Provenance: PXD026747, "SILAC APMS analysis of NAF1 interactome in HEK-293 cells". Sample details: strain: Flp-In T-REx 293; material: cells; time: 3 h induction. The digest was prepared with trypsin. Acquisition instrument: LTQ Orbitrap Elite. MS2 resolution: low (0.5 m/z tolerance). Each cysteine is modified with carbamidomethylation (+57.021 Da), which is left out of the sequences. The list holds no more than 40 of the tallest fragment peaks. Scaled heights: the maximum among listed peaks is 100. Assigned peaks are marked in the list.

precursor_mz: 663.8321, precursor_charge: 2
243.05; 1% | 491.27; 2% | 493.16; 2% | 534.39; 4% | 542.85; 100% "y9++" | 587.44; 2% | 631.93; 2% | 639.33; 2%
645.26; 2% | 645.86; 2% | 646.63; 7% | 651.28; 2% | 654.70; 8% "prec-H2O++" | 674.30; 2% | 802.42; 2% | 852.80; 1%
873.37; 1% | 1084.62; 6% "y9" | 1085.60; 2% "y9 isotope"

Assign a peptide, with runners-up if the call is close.
LEPNAQAQMYR[+6.0201] [99%]

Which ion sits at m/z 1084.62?
The identity of the m/z 1084.62 peak is y9: the last 9 residues (PNAQAQMYR), charge 1+.

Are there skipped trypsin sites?
No missed sites.

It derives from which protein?
AP-2 complex subunit alpha-1 (AP2A1, O95782), residues 945 to 955.

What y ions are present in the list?
y9.